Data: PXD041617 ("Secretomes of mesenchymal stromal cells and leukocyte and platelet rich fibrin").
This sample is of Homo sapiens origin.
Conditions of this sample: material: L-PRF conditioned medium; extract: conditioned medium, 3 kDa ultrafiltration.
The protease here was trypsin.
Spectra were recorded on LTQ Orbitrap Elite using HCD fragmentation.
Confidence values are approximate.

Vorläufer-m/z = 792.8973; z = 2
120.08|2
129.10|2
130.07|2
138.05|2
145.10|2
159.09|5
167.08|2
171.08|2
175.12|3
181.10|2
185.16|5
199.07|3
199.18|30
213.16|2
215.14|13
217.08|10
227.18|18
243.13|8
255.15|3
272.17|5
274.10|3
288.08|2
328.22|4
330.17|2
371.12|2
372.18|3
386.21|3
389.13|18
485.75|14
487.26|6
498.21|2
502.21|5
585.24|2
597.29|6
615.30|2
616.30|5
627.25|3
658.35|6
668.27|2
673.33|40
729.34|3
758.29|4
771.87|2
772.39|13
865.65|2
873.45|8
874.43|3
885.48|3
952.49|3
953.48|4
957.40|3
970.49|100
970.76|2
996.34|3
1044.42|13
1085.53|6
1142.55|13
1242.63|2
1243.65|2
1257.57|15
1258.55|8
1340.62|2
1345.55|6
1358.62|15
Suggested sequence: LLTDGDPTVGETNPR
Chance of being right: 0.99
Modified residues: none; Formula: C66H109N19O26; Mass error: +0.6 ppm; Matched intensity: 75%; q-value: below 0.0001; Cleavage: one end was not made by the enzyme; Order not shown by the fragments: none
Explained peaks:
120.08|2 ?
129.10|2 ?
130.07|2 ?
138.05|2 ?
145.10|2 ?
159.09|5 ?
167.08|2 ?
171.08|2 ?
175.12|3 y1
181.10|2 ?
185.16|5 ?
199.07|3 internal-TD-H2O
199.18|30 a2
213.16|2 ?
215.14|13 internal-LT
217.08|10 internal-TD
227.18|18 b2
243.13|8 ?
255.15|3 y2-NH3
272.17|5 y2
274.10|3 internal-TDG
288.08|2 internal-DGD
328.22|4 b3
330.17|2 ?
371.12|2 ?
372.18|3 ?
386.21|3 y3
389.13|18 internal-TDGD
485.75|14 y9^2
487.26|6 y4
498.21|2 ?
502.21|5 ?
585.24|2 ?
597.29|6 b6-H2O
615.30|2 b6
616.30|5 y5
627.25|3 ?
658.35|6 ?
668.27|2 ?
673.33|40 y6
729.34|3 ?
758.29|4 ?
771.87|2 ?
772.39|13 y7
865.65|2 ?
873.45|8 y8
874.43|3 ?
885.48|3 ?
952.49|3 y9-H2O
953.48|4 y9-NH3
957.40|3 ?
970.49|100 y9
970.76|2 ?
996.34|3 ?
1044.42|13 ?
1085.53|6 y10
1142.55|13 y11
1242.63|2 ?
1243.65|2 ?
1257.57|15 y12
1258.55|8 ?
1340.62|2 y13-H2O
1345.55|6 ?
1358.62|15 y13